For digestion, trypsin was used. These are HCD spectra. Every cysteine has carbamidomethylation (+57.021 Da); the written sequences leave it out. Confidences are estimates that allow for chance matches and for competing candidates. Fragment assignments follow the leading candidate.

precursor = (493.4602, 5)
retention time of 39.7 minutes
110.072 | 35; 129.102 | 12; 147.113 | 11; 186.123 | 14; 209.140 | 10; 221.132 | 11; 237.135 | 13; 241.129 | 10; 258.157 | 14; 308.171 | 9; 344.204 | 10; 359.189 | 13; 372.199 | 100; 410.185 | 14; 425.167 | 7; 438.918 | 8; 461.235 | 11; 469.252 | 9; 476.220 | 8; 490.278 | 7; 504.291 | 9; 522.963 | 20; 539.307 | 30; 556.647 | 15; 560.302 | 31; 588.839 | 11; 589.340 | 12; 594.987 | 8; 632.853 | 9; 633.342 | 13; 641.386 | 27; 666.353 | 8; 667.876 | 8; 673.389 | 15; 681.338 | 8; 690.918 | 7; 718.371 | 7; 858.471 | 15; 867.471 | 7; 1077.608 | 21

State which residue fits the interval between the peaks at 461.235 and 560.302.
That is a gap of 99.067, so it matches valine (V) (residue mass 99.068).

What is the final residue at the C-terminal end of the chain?
Lysine, written K.

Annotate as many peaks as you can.
| m/z | ion |
|---|---|
| 147.113 | y1 +K |
| 461.235 | y4 +ANE |
| 560.302 | y5 +V |
| 673.389 | y6 +I |
| 867.471 | y8 +GH |
| 1077.608 | y10 +PL |
| 539.307 | y10++ |
| 588.839 | y11++ +V |
| 522.963 | y15+++ |
| 556.647 | y16+++ +T |
| 594.987 | y17+++ +D |
| 129.102 | y1-H2O |
| 308.171 | LGH internal |
| 425.167 | PPDD internal |
| 110.072 | immonium H |
| 589.340 | y11++ iso1 |

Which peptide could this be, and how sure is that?
1. EKNPPDDTGPVHVPLGHIVANEK (firm)

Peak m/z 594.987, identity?
You are looking at y17+++ at m/z 594.987, which corresponds to the last 17 residues (DTGPVHVPLGHIVANEK), charge 3+.

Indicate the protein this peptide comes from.
Fanconi anemia core complex-associated protein 24 (FAAP24, Q9BTP7), residues 2 to 24.